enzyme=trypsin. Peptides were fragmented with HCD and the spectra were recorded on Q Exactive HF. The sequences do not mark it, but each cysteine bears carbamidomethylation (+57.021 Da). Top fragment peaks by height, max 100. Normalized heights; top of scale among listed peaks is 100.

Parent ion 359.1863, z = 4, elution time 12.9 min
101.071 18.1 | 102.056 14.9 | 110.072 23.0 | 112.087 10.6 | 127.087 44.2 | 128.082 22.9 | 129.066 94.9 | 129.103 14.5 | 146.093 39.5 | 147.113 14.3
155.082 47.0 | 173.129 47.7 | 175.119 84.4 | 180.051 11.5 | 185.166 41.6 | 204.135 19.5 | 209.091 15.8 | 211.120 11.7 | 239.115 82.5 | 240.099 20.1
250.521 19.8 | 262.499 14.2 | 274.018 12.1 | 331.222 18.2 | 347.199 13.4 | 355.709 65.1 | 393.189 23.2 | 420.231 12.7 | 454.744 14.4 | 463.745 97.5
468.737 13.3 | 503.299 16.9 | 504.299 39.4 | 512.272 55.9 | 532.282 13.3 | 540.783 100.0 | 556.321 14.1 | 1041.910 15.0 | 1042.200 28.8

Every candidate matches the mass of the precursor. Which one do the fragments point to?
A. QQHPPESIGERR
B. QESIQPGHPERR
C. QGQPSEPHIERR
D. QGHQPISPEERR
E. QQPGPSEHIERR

E, peptide QQPGPSEHIERR. The counts of b and y ions that match are 2 for A, 2 for B, 4 for C, 2 for D and 7 for E.

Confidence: very strong
Identified fragments: 101.071 a(1); 102.056 imm(E); 110.072 imm(H); 112.087 imm(R-NH3); 127.087 internal PG-CO; 155.082 internal PG; 175.119 y(1); 239.115 b(2)-H2O; 240.099 b(2)-NH3; 331.222 y(2); 347.199 y(5)-NH3++; 355.709 y(5)++; 393.189 b(4)-H2O; 420.231 y(6)++; 454.744 y(7)-H2O++; 463.745 y(7)++; 512.272 y(8)++; 540.783 y(9)++; 556.321 y(4)-NH3